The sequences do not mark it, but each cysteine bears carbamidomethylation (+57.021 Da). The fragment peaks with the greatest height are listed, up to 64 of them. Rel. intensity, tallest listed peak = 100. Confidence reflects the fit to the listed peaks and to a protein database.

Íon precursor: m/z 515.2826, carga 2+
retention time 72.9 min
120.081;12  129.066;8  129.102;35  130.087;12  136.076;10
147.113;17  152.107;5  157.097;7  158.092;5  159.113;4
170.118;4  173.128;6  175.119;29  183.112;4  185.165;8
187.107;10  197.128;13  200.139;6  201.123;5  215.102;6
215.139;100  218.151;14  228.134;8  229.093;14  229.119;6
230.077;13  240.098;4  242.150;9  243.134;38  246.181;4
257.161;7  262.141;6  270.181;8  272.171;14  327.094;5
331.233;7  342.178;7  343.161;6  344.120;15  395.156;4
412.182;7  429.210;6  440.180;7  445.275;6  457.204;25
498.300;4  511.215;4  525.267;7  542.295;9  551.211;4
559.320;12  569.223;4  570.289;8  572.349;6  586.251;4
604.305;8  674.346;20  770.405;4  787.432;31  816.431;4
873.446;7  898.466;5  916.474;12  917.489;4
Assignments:
y1-H2O 129.102
y1-NH3 130.087
y1 147.113
y2-H2O 200.139
y2-NH3 201.123
a2 215.139
y2 218.151
internal NI 228.134
internal NN 229.093
internal LD 229.119
internal DN 230.077
b2 243.134
y3 331.233
internal NNI 342.178
internal LDN 343.161
internal DNN 344.120
y4 445.275
internal LDNN 457.204
y5-NH3 542.295
y5 559.320
y6 674.346
y7-NH3 770.405
y7 787.432
y8-H2O 898.466
y8 916.474
Peptide candidates: {"LELDNNIAK": 0.99}
Theoretical neutral mass: 1028.5502 Da
Share of listed intensity explained: 61%
Backbone bonds with an ion: 8 of 8
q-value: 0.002
Precursor neutral mass: 1028.551 Da
Residues the ladder does not order: none

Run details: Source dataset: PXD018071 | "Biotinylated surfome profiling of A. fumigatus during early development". Sample from Aspergillus fumigatus CEA10. Conditions of this sample: strain: CEA10; extract: SDS buffer extract. The digesting enzyme was trypsin. Run on Q Exactive HF.